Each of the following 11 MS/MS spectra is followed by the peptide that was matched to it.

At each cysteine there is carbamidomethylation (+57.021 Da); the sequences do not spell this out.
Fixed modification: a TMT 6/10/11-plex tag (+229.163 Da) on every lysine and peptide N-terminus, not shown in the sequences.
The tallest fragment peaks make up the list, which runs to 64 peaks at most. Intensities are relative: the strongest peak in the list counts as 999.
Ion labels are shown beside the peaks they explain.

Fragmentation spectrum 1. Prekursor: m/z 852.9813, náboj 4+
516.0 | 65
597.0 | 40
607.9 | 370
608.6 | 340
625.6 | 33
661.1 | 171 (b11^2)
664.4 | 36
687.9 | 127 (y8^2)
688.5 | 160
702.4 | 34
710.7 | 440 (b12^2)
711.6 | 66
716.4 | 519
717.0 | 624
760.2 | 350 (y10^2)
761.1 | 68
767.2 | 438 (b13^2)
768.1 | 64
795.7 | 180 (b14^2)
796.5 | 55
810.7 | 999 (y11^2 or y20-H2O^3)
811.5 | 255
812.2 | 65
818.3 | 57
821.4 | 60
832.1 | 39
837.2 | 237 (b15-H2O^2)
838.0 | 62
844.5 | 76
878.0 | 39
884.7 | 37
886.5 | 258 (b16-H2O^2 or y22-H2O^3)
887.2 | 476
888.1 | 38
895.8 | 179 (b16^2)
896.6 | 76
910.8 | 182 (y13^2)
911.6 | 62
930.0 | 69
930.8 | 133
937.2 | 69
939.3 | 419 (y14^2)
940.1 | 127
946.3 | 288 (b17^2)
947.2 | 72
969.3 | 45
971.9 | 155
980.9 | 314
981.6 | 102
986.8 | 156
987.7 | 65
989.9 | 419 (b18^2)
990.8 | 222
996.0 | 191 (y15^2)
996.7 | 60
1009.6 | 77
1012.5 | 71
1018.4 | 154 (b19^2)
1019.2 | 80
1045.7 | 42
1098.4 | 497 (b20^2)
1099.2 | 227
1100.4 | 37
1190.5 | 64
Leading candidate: AHSPILNTEGAVIGTVTSGCPSPSLKK
P(correct): 99%
Other contenders: nothing close

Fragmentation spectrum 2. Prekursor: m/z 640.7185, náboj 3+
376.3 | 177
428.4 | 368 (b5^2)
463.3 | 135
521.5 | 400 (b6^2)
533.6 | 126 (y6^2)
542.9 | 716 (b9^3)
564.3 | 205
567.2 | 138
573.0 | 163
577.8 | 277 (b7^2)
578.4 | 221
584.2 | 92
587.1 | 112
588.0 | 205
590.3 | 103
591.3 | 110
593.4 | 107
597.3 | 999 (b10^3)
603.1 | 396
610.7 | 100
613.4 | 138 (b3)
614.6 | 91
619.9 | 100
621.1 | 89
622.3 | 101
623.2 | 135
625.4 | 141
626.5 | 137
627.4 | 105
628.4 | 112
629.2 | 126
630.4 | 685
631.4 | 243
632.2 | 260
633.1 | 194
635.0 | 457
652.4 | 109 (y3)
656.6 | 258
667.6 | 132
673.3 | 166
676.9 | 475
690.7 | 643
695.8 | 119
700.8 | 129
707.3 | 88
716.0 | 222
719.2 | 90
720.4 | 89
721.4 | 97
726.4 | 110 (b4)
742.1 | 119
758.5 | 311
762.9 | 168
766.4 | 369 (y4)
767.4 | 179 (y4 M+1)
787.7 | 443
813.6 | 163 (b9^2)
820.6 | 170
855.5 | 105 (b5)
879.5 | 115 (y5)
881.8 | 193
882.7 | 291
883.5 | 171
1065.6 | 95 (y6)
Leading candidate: RNLIEWLNKYI
P(correct): 99%
Other contenders: nothing close

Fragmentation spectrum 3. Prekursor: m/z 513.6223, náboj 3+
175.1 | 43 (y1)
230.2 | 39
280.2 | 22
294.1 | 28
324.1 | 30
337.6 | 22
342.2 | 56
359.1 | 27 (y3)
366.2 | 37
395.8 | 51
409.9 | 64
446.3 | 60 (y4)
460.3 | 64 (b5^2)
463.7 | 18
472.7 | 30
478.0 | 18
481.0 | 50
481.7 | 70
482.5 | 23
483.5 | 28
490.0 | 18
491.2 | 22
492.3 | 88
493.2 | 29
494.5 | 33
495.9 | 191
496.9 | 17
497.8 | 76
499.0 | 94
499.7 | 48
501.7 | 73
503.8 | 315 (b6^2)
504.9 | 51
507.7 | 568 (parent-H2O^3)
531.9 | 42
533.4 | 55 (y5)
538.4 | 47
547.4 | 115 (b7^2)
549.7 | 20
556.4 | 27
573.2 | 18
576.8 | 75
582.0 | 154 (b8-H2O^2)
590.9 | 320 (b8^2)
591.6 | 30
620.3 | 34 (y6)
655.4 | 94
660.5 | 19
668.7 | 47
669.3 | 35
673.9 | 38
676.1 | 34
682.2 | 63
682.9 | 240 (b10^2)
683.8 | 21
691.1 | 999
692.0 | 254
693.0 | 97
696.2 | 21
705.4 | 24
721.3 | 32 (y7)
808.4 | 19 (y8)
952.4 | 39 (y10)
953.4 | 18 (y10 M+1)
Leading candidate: KSGSTSSSPSR
P(correct): 99%
Other contenders: nothing close

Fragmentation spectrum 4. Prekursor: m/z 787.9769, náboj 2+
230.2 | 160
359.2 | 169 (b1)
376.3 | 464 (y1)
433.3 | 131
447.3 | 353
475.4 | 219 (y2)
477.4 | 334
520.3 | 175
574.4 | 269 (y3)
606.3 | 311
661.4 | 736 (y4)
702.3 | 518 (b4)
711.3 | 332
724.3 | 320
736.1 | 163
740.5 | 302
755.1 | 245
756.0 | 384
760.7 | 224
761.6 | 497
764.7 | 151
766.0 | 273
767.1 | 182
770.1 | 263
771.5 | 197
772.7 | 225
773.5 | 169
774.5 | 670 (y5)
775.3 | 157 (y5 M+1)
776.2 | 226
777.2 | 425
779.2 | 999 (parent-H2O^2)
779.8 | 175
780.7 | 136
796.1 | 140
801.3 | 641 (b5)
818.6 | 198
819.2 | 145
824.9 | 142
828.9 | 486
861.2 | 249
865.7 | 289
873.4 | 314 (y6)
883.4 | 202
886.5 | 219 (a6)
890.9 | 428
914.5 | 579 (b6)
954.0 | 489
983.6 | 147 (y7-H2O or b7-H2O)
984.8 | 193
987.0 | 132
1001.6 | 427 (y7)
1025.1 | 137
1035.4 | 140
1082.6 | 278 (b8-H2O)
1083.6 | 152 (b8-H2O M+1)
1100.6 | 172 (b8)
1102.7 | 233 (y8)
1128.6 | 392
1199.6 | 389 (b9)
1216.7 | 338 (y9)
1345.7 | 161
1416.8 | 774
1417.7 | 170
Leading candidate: ENTQVISVVK
P(correct): 99%
Other contenders: nothing close

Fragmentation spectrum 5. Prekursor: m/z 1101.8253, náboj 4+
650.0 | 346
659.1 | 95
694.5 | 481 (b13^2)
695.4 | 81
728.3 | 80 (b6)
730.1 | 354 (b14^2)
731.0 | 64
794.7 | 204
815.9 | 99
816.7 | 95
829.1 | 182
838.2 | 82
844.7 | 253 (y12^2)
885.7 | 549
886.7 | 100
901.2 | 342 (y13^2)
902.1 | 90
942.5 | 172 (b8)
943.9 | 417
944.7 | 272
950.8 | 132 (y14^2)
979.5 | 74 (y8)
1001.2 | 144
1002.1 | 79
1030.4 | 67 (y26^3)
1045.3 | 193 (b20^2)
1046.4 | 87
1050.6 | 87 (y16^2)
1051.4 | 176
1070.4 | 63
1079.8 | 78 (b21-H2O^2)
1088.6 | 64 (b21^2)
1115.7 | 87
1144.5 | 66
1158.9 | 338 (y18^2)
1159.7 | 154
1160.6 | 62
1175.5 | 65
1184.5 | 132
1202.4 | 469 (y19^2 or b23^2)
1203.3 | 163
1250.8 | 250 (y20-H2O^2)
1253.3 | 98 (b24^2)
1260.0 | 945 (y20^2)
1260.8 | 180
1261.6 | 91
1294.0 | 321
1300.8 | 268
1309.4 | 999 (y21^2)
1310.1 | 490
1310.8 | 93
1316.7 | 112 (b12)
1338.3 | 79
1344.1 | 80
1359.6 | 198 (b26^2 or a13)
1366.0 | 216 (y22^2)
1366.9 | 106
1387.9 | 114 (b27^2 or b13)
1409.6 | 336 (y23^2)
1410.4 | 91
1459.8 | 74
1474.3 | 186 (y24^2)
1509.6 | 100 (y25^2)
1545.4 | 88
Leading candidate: TGPAATTLSDTAAAESLVDSSEVTVIGFFKDAGSDSAK
P(correct): 99%
Other contenders: nothing close

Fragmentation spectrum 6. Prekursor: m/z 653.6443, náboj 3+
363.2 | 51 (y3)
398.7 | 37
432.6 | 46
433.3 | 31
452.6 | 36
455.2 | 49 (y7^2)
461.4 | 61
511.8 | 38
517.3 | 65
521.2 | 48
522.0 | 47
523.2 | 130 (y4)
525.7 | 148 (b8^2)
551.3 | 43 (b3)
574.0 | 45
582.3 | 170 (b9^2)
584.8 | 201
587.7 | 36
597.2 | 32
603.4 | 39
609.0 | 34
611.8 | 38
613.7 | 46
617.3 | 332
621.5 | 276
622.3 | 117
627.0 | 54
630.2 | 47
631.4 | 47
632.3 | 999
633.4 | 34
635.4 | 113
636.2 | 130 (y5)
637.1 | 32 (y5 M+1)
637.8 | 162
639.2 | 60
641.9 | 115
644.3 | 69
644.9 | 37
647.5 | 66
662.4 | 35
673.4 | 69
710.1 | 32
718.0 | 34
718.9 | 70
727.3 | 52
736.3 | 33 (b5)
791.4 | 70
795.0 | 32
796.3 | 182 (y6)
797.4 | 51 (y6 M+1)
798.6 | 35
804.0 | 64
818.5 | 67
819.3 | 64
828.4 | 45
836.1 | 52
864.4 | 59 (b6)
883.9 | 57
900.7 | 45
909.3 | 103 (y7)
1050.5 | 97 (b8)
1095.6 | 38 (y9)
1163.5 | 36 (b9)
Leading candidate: SSFANQGEICLCTSR
P(correct): 99%
Other contenders: nothing close

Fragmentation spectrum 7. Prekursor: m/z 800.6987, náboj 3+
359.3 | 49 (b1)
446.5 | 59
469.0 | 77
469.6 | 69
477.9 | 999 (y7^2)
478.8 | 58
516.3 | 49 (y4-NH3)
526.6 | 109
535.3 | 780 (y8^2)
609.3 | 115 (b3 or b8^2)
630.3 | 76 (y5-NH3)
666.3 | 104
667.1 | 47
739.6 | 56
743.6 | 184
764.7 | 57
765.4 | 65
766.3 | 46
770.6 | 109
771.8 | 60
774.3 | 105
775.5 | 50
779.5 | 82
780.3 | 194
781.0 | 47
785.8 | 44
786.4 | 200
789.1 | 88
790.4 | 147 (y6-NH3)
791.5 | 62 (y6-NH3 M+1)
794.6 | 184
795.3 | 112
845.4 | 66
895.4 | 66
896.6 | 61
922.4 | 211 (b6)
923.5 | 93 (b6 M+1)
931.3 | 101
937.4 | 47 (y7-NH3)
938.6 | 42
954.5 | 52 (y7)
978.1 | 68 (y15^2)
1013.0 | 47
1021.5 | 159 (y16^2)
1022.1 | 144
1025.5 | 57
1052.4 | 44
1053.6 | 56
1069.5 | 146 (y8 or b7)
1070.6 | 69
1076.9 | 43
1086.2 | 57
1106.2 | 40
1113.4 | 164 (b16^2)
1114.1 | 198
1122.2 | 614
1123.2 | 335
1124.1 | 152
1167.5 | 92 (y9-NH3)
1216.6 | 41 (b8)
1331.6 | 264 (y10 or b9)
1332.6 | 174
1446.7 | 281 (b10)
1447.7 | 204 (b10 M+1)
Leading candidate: ESYGQQFFDDFCNTTRR
P(correct): 99%
Other contenders: nothing close

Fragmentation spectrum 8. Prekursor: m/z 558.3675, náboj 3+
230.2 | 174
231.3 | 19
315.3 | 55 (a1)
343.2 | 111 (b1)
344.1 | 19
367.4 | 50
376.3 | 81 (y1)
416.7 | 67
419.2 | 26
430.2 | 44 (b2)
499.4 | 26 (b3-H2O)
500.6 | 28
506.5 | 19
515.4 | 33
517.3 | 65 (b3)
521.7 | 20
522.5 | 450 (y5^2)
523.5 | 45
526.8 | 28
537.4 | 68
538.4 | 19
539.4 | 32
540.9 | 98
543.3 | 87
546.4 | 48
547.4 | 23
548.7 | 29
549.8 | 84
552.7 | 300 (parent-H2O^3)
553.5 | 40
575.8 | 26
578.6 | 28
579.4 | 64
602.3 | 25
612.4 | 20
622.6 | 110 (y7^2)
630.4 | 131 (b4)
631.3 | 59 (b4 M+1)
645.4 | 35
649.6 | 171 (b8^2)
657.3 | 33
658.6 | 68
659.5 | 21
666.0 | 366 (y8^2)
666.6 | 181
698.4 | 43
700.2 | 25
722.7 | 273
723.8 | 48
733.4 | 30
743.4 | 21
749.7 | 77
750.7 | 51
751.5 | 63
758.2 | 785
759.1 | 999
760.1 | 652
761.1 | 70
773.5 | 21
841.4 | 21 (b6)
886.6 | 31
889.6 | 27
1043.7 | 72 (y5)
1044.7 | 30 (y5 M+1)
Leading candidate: ISSLPNVKK
P(correct): 99%
Other contenders: nothing close

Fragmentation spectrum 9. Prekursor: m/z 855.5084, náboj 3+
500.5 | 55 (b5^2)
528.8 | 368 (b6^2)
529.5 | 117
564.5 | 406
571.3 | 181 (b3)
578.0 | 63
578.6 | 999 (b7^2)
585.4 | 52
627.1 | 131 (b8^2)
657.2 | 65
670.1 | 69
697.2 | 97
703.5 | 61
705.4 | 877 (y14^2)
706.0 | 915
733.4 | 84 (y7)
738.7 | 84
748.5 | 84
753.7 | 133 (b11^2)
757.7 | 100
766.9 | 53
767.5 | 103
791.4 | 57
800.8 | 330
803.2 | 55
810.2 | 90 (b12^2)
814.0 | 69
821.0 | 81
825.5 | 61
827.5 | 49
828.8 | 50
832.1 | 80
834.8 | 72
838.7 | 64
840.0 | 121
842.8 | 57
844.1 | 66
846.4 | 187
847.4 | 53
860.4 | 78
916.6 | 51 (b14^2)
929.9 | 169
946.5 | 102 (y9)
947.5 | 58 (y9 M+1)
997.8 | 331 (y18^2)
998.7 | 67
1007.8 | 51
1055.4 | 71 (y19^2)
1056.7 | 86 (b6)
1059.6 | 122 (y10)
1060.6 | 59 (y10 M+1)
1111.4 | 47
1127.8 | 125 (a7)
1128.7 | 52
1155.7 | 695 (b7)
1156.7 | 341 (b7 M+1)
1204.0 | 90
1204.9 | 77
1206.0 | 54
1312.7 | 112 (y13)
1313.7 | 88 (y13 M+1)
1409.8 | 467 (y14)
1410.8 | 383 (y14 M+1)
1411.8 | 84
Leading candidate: LLDKAGVPPGVINVVFGTGPR
P(correct): 90%
Other contenders: nothing close

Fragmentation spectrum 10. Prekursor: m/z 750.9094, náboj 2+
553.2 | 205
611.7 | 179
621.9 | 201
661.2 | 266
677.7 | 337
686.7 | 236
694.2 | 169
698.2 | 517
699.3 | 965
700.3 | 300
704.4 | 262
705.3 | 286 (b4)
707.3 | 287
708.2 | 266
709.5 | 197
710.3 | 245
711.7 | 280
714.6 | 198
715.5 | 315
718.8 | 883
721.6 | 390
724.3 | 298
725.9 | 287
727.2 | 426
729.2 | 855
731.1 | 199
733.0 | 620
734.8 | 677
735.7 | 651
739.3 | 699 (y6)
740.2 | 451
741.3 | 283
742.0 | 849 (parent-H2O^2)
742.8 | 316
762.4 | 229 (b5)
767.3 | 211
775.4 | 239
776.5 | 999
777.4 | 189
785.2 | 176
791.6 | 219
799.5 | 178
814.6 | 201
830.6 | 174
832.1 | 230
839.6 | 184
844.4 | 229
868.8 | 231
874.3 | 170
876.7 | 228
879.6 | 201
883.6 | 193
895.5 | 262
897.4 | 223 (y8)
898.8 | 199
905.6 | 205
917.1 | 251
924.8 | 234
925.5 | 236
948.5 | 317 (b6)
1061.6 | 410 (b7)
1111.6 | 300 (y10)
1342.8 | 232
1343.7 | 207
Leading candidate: CTITGWIPAPR
P(correct): 90%
Other contenders: nothing close

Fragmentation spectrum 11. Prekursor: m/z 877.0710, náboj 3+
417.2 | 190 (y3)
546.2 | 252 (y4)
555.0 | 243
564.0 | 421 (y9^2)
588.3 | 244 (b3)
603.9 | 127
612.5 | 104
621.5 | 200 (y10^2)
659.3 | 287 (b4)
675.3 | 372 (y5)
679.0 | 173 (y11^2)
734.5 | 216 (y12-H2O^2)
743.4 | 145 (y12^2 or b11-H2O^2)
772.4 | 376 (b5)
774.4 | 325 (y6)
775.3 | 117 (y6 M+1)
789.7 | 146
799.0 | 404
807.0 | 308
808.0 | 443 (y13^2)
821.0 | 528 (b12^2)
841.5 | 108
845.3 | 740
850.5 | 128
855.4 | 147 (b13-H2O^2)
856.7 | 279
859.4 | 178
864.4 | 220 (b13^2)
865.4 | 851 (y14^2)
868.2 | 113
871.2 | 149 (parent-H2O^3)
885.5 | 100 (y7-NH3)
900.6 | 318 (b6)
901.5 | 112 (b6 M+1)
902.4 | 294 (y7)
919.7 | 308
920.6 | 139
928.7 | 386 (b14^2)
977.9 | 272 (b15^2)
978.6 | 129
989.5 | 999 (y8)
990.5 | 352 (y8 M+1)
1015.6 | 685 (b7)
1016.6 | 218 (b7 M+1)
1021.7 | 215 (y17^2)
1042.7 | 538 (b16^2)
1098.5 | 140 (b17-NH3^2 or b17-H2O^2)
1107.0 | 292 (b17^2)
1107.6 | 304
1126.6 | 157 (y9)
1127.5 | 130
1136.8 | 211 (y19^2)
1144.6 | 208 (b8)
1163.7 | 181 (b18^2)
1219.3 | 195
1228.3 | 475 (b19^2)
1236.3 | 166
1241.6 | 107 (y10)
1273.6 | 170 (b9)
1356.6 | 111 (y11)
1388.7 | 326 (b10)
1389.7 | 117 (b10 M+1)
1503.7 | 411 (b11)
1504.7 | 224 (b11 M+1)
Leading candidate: QTEALQDEEDDHSQVEELER
P(correct): 99%
Other contenders: nothing close

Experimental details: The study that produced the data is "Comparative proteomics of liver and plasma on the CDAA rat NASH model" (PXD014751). The sample derives from Rattus norvegicus. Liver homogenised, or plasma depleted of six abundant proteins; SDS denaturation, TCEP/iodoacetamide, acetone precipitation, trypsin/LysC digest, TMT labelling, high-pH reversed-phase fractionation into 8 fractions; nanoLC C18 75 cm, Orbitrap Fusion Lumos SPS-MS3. Digestion enzyme: trypsin. Fragment spectra were generated by CID and measured on Orbitrap Fusion Lumos. Low-resolution MS/MS; allow 0.5 m/z on fragment masses.